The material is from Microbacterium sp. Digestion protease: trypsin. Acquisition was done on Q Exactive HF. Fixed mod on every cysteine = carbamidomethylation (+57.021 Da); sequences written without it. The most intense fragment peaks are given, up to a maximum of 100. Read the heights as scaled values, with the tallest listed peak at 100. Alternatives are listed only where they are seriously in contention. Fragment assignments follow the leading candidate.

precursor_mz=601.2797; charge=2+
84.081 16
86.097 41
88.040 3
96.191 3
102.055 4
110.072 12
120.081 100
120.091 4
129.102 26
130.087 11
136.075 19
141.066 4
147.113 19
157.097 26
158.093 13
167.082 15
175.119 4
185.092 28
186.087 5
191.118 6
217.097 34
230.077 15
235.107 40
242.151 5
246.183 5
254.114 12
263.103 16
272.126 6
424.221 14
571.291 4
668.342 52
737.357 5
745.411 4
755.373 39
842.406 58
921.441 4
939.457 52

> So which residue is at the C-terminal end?
The residue is lysine (K).

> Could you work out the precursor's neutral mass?
From (m/z − 1.00728) × 2 we get 1200.545 Da.

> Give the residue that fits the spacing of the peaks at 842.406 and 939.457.
Gap of 97.051 observed, consistent with residue mass 97.053 for proline (P).

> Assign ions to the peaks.
F immonium = 120.081, y8 = 842.406, y6 = 668.342, y9 = 939.457, a2 = 235.107, y7 = 755.373, int. PS = 185.092, y1-H2O = 129.102, int. PS-CO = 157.097, Y immonium = 136.075, y1 = 147.113, b2 = 263.103, K-NH3 immonium = 84.081, int. PS-H2O = 167.082, y4 = 424.221, int. PSS-H2O = 254.114, y1-NH3 = 130.087, int. PSS = 272.126, y7-H2O = 737.357, y5 = 571.291, y9-H2O = 921.441, D immonium = 88.040

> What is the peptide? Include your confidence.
{"FDPSSPFGGYK": "99%"}

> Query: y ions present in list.
y1, y4, y5, y6, y7, y8 and y9.

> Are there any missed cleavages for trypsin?
No missed sites.

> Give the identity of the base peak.
The ion F immonium accounts for m/z 120.081: the immonium ion of phenylalanine.